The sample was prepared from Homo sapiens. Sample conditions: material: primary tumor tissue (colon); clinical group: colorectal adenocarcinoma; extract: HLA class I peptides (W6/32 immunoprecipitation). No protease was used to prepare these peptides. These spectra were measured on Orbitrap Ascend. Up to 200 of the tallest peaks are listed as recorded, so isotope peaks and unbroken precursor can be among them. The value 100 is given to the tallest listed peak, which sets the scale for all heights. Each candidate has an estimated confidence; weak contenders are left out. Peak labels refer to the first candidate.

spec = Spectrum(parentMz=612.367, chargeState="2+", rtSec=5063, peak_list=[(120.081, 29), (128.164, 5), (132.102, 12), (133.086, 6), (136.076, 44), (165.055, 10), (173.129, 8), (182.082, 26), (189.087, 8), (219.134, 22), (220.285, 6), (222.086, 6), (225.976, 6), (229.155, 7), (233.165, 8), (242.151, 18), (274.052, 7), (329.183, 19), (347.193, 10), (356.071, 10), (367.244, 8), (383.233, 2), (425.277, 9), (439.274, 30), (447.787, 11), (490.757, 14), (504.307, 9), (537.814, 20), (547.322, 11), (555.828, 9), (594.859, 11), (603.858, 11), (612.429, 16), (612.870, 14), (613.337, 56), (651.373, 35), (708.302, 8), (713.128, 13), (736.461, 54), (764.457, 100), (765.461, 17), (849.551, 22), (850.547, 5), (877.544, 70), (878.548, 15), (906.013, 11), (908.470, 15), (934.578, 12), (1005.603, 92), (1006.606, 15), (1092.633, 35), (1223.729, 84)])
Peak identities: 764.46 b6, 1005.60 b8, 1223.73 precursor, 877.54 b7, 736.46 a6, 1092.63 b9, 651.37 b5, 439.27 b7²⁺, 120.08 F immonium, 849.55 a7, 219.13 y2, 537.81 b9-H2O²⁺, 329.18 y3-H2O, 242.15 int IQ, 765.46 b6 13C, 1006.61 b8 13C, 878.55 b7 13C, 132.10 y1, 603.86 precursor-NH3²⁺, 347.19 y3, 555.83 y9²⁺, 504.31 b4, 367.24 b3, 850.55 a7 13C
What it could be:
1) LPRHFIIQSL - 0.99
PTMs: none | Chemical formula: C58H94N16O13 | Calculated mass: 1222.7186 Da | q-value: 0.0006 | Protein match: Tyrosine-protein kinase Fes/Fps (FES, P07332) | Position in protein: 500-509 | Measured neutral mass: 1222.719 Da | Order not shown by the fragments: P2-R3